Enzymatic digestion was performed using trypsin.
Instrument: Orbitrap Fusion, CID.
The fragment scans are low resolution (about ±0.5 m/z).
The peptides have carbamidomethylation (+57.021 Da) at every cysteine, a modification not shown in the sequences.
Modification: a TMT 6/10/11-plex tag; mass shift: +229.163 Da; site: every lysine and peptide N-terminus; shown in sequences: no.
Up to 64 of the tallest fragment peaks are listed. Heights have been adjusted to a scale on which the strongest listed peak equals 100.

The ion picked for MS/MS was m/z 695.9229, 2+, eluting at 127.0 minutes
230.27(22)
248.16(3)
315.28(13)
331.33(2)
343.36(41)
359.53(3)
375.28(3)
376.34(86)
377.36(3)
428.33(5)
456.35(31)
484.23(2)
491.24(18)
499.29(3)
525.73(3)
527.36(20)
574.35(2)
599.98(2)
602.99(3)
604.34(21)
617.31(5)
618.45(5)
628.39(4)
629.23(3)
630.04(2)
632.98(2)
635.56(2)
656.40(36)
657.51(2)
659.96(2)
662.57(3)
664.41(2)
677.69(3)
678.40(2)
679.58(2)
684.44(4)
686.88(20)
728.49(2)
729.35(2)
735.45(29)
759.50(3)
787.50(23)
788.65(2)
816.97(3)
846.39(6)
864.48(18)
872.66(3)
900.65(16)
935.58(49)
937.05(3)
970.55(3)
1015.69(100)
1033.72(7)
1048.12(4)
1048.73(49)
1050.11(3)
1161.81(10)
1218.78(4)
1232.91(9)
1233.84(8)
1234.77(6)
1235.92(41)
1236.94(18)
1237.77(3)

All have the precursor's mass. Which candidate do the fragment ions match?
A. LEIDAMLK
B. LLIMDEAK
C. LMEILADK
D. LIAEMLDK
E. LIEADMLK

Chosen: D (LIAEMLDK).

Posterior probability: 99%
Explained peaks:
a1+	315.28
b1+	343.36
y1+	376.34
y1+ iso1	377.36
a2+	428.33
b2+	456.35
y2+	491.24
b3+	527.36
y3+	604.34
b4+	656.40
b4+ iso1	657.51
precursor-H2O++	686.88
y4+	735.45
a5+	759.50
b5+	787.50
b5+ iso1	788.65
y5-H2O+	846.39
y5+	864.48
a6+	872.66
b6+	900.65
y6+	935.58
b7+	1015.69
y7+	1048.73